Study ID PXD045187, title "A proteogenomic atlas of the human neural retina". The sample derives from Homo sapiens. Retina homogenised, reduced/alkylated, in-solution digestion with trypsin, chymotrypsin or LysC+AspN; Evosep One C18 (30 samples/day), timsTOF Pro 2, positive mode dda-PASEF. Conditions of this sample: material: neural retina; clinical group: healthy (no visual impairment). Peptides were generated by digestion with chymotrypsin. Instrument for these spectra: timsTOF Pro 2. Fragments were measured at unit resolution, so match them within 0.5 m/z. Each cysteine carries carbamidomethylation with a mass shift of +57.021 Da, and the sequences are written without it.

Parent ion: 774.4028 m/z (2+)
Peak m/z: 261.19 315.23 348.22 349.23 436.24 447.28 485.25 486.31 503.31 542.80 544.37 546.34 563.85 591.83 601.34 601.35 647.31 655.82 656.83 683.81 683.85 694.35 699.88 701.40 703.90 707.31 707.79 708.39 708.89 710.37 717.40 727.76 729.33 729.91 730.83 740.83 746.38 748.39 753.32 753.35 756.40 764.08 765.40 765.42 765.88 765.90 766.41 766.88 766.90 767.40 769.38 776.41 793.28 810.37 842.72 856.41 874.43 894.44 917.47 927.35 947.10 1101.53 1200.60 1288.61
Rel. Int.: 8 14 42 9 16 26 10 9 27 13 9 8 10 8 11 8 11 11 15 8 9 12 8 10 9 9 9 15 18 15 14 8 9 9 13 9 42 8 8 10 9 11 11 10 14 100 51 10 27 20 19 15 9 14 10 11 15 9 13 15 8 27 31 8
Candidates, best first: {"KSSTVQDQQVVSKN": "high, 99%"}
Calculated monoisotopic mass: 1546.7951 Da; Precursor mass error: -2.6 ppm; Share of listed intensity explained: 30%; From protein: Actin-binding protein WASF3 (WASF3, Q9UPY6); Protein's organism: Homo sapiens; Termini: one end was not made by the enzyme
Assigned peaks: 261.19 y2, 348.22 y3, 447.28 y4, 485.25 b5-H2O, 503.31 b5, 546.34 y5, 710.37 y13++, 729.33 b7-NH3, 746.38 b7, 765.40 prec-H2O++, 856.41 b8-H2O, 874.43 b8, 917.47 y8, 1101.53 b10, 1200.60 b11